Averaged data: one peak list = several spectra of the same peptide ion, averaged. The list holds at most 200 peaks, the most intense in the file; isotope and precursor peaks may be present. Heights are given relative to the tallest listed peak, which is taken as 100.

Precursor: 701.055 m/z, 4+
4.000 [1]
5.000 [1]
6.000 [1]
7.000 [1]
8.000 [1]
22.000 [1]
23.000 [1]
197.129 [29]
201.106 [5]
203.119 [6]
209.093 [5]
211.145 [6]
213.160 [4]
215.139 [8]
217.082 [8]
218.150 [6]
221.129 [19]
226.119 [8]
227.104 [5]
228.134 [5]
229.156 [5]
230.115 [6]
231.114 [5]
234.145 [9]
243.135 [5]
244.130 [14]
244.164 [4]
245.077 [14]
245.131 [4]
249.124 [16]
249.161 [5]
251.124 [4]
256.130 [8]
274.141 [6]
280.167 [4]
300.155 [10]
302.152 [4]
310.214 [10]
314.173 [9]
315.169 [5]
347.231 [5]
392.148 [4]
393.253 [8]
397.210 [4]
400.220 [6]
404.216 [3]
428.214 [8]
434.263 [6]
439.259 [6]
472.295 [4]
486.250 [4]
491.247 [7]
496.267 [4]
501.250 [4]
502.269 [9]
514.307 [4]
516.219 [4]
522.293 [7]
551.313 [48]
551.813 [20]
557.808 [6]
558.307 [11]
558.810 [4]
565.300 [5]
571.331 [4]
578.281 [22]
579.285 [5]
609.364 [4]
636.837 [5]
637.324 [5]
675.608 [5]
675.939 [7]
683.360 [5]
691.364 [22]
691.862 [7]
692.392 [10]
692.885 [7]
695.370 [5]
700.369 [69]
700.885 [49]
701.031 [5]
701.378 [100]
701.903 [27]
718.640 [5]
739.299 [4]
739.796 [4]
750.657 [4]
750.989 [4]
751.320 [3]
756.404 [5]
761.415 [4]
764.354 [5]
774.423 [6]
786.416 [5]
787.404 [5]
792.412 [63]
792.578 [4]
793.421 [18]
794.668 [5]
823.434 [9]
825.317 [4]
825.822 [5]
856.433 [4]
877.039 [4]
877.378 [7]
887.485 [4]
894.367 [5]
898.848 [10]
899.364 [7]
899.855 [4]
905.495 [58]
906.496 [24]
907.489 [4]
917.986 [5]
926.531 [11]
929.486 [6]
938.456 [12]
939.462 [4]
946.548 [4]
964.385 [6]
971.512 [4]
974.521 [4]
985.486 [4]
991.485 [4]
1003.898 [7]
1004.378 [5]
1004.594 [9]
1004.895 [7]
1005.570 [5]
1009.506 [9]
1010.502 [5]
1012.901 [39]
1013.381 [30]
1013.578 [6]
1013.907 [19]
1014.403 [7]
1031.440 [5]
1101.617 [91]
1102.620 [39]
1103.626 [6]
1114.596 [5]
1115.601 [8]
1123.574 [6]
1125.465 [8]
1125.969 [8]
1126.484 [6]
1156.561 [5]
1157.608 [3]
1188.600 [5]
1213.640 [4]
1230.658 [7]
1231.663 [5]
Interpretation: TATFMPKPMFGDNGSGM(+15.99)HC(+57.02)HM(+15.99)SLSK (about even); alternatively TATFMPKPM(+15.99)FGDNGSGM(+15.99)HC(+57.02)HMSLSK (less likely)
Positional isomers that this scan does not fully resolve.
Identified fragments, assuming the first: y2+ (234.145); b3-H2O+ (256.130); b3+ (274.141); y3+ (347.231); y4+ (434.263); y18+++ (675.608); y18+++ 13C (675.939); y13++ (739.299); y13++ 13C (739.796); y20+++ (750.657); y20+++ 13C (750.989); y20+++ 13C2 (751.320); y15++ (825.317); y15++ 13C (825.822); b8-H2O+ (856.433); y23+++ (877.039); y23+++ 13C (877.378); y16++ (898.848); y16++ 13C (899.364); y16++ 13C2 (899.855); y17++ (964.385); y18-H2O++ (1003.898); y18-NH3++ (1004.378); y18-NH3++ 13C (1004.895); y18++ (1012.901); y20++ (1125.465); y20++ 13C (1125.969); y20++ 13C2 (1126.484)

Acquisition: Biological source: Escherichia coli. These are HCD spectra.